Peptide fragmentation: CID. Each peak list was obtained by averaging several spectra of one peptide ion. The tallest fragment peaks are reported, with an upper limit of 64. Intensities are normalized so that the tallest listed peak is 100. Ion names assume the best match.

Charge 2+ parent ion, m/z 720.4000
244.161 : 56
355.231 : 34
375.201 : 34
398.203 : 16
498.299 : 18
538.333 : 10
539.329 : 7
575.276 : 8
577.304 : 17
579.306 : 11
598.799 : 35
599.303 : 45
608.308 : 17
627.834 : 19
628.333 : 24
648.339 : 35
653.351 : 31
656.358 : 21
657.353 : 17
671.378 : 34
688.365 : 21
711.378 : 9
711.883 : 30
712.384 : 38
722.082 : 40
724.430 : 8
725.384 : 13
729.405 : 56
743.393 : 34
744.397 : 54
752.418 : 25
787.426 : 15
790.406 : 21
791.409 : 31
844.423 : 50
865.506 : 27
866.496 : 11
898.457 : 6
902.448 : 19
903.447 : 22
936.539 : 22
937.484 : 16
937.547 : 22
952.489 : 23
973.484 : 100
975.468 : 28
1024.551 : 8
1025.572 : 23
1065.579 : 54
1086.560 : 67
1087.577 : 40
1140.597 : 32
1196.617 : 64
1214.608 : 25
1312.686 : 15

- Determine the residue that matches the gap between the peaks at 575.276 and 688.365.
  Taking the difference yields 113.089, in agreement with leucine or isoleucine (L/I), residue mass 113.084.

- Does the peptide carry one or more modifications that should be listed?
  No modification to report.

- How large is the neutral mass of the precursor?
  1438.785 Da, which is the difference m/z − 1.00728 multiplied by 2.

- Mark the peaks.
  244.161 y2
375.201 y3
538.333 b6
539.329 b6 isotope
575.276 y5
579.306 y11(2+)
627.834 y12(2+)
628.333 y12(2+) isotope
653.351 b7
688.365 y6
711.378 prec-H2O(2+)
711.883 prec-NH3(2+)
712.384 prec-NH3(2+) isotope
724.430 a8
752.418 b8
787.426 y7
865.506 b9
866.496 b9 isotope
902.448 y8
903.447 y8 isotope
936.539 b10
937.547 b10 isotope
973.484 y9
1065.579 b11
1086.560 y10
1087.577 y10 isotope
1140.597 y11-NH3
1196.617 b12

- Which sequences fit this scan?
  1. KGPALADVLAEMPK 0.99

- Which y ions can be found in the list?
  y2, y3, y5, y6, y7, y8, y9, y10, y11 and y12.

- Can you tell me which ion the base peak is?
  Ion y9 is the peak at m/z 973.484: the last 9 residues (ADVLAEMPK), charge 1+.

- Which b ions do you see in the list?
  b6, b7, b8, b9, b10, b11 and b12.